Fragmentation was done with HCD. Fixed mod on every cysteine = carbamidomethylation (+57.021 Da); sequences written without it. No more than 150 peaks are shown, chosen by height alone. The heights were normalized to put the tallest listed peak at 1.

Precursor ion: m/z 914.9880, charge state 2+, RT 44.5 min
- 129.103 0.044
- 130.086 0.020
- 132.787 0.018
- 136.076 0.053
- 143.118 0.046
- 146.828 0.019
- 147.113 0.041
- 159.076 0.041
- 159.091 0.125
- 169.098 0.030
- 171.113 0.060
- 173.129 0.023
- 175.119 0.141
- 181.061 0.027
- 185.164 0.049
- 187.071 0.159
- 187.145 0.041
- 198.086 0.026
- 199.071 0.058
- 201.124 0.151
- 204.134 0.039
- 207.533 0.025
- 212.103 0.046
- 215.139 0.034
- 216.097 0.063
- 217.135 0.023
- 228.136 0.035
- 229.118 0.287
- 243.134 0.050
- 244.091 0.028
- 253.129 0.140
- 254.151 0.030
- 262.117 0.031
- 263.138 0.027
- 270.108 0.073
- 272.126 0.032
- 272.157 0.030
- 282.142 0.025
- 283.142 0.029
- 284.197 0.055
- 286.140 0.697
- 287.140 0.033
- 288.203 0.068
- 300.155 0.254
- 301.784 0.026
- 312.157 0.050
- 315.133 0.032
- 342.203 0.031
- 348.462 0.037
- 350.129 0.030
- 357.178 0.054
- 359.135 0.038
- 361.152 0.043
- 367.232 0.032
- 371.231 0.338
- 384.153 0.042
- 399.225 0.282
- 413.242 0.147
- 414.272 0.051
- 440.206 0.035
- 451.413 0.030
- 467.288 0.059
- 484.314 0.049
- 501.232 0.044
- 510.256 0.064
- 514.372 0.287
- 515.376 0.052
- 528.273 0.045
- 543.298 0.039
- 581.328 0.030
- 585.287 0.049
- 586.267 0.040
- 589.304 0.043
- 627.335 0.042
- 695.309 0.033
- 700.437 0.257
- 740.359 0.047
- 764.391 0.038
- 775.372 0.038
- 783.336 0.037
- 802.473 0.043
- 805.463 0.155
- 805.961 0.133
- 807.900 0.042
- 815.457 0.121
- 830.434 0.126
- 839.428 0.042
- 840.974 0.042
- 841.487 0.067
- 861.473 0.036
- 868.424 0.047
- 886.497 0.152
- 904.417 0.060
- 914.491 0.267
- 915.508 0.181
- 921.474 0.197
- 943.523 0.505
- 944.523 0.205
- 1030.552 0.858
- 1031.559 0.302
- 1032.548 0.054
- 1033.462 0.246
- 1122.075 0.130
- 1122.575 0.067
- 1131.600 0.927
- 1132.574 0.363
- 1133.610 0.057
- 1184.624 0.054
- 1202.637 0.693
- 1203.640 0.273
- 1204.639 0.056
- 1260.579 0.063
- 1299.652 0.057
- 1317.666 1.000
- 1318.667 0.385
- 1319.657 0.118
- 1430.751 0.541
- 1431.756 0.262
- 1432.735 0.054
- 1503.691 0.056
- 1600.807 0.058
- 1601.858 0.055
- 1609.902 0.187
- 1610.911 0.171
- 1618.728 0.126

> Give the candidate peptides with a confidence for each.
VEGLLDATSGADADLLLR [high, 99%]

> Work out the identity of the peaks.
internal-GL-CO at 143.118, internal-EG-CO at 159.076, internal-GL at 171.113, y1+ at 175.119, internal-EG at 187.071, internal-SGA-H2O at 198.086, a2+ at 201.124, internal-SGA at 216.097, b2+ at 229.118, internal-GAD at 244.091, internal-GLL at 284.197, b3+ at 286.140, b3+ isotope at 287.140, y2+ at 288.203, internal-EGL at 300.155, internal-GADA at 315.133, internal-LLD at 342.203, a4+ at 371.231, b4+ at 399.225, internal-EGLL at 413.242, y4+ at 514.372, y4+ isotope at 515.376, b6+ at 627.335, y6+ at 700.437, y7+ at 815.457, y8+ at 886.497, y9+ at 943.523, y9+ isotope at 944.523, y10+ at 1030.552, y10+ isotope at 1031.559, y11+ at 1131.600, y12-H2O+ at 1184.624, y12+ at 1202.637, y12+ isotope at 1203.640, y12+ 2nd isotope at 1204.639, y13-H2O+ at 1299.652, y13+ at 1317.666, y13+ isotope at 1318.667, y14+ at 1430.751, y14+ isotope at 1431.756